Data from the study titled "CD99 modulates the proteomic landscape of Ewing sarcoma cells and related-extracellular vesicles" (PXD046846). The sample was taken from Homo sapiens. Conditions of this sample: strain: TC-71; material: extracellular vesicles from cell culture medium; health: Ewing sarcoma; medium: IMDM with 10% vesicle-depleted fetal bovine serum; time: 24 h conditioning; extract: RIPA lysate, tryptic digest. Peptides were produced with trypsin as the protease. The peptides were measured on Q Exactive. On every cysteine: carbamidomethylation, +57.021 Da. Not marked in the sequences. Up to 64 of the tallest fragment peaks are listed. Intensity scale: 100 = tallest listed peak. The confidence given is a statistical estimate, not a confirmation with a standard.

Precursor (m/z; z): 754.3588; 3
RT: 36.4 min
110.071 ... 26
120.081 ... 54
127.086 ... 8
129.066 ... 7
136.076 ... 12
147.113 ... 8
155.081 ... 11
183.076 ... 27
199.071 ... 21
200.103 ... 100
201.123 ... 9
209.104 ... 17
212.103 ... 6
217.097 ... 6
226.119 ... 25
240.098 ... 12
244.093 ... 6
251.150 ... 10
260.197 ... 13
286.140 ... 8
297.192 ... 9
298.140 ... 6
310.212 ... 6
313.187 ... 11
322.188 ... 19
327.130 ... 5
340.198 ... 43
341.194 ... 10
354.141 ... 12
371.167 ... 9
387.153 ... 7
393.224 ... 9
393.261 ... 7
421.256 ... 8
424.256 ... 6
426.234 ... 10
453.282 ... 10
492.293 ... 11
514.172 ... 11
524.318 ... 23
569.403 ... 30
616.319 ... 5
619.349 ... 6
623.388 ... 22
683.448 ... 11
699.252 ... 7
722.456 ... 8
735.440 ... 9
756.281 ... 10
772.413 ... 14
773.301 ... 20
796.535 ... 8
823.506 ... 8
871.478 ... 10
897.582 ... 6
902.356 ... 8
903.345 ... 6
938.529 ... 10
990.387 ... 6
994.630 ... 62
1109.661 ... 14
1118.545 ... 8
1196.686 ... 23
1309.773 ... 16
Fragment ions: y3 (340.20) | y4 (453.28) | y5 (524.32) | y6 (623.39) | y7 (722.46) | y8 (823.51) | y9 (938.53) | b3 (371.17) | b7 (773.30) | y3-H2O (322.19) | b2-NH3 (240.10) | b3-NH3 (354.14) | b4-NH3 (514.17) | b6-NH3 (699.25) | b7-NH3 (756.28) | b8-H2O (902.36) | b8-NH3 (903.35) | int ALHA (393.22) | int VALH (421.26) | immonium H (110.07) | immonium F (120.08)
Peptide: QQNCQGGFSSTQDTVVALHAL (fairly confident, 90%)
PTMs: only the fixed ones | Molecular formula: C94H149N29O34S | Error: +0.1 ppm | Intensity explained: 35% | Bonds covered: 9 of 20 | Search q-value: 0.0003 | Residues whose order the peaks leave open: Q1-N3, C4-G7, F8-Q12, H19-L21